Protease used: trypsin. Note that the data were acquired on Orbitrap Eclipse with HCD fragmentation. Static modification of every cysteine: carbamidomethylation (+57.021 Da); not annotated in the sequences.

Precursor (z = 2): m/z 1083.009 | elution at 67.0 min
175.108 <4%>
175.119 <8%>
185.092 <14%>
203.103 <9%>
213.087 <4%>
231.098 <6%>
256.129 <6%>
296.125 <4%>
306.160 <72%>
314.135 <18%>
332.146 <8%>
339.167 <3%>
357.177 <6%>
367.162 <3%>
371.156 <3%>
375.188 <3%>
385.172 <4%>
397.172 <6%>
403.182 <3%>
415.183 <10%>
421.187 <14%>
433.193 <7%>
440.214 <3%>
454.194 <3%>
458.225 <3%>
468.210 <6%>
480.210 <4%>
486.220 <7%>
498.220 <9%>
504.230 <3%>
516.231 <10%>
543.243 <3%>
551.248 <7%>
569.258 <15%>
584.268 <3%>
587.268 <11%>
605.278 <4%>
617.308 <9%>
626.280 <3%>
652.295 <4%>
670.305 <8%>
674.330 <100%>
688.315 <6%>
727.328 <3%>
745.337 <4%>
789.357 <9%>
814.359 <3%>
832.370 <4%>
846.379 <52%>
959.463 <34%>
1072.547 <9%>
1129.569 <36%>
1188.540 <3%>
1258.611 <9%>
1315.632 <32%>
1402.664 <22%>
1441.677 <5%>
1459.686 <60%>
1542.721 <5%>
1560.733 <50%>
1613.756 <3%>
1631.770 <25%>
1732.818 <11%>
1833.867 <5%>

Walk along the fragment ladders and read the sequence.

The 2+ precursor at m/z 1083.009 corresponds to a neutral mass of 2164.003 Da.

From the C-terminus, the y series, with water plus one proton (19.018) as its origin:
y1 175.119: +156.101 = R
y2 306.160: +131.041 = M
y3 421.187: +115.027 = D
y5 617.308: +196.121 = maybe P + V; order not shown
y6 674.330: +57.022 = G
y7 789.357: +115.027 = D
y8 846.379: +57.022 = G
y9 959.463: +113.084 = L/I
y10 1072.547: +113.084 = L/I
y11 1129.569: +57.022 = G
y12 1258.611: +129.042 = E
y13 1315.632: +57.021 = G
y14 1402.664: +87.032 = S
y15 1459.686: +57.022 = G
y16 1560.733: +101.047 = T
y17 1631.770: +71.037 = A
y18 1732.818: +101.048 = T
y19 1833.867: +101.049 = T
Last y -> MH+ (whole peptide): 331.14 = unidentified residues

The b series goes from the N-terminus, and its starting value is a proton (1.007):
b2 203.103: +202.096 = maybe A + M, or T + T; order not shown
b3 332.146: +129.043 = E
b4 433.193: +101.047 = T
b6 605.278: +172.085 = maybe A + T; order not shown

Putting the steps together: [202.096 Da]ETTATGSGEGLLGDG[196.121 Da]DMR. This is not a full sequence. Leu and Ile weigh the same, so both are written L.

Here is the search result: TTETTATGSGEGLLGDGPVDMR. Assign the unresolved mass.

TT accounts for the 202.096 gap (calc. 202.095).
PV accounts for the 196.121 gap (calc. 196.121).
Total: 2163.995 Da calculated, 2164.003 Da from the precursor.

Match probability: 0.99
Fragment assignments:
m/z 175.119: y1
m/z 306.160: y2
m/z 421.187: y3
m/z 617.308: y5
m/z 674.330: y6
m/z 789.357: y7
m/z 846.379: y8
m/z 959.463: y9
m/z 1072.547: y10
m/z 1129.569: y11
m/z 1258.611: y12
m/z 1315.632: y13
m/z 1402.664: y14
m/z 1459.686: y15
m/z 1560.733: y16
m/z 1631.770: y17
m/z 1732.818: y18
m/z 1833.867: y19
m/z 203.103: b2
m/z 332.146: b3
m/z 433.193: b4
m/z 605.278: b6
m/z 1441.677: y15-H2O
m/z 1542.721: y16-H2O
m/z 1613.756: y17-H2O
m/z 185.092: b2-H2O
m/z 314.135: b3-H2O
m/z 415.183: b4-H2O
m/z 516.231: b5-H2O
m/z 587.268: b6-H2O
m/z 688.315: b7-H2O
m/z 745.337: b8-H2O
m/z 832.370: b9-H2O
m/z 1188.540: b13-H2O
m/z 175.108: a2
m/z 213.087: TE-H2O internal
m/z 231.098: TE internal
m/z 357.177: GEGL internal
m/z 375.188: TTAT internal
m/z 403.182: ETTA internal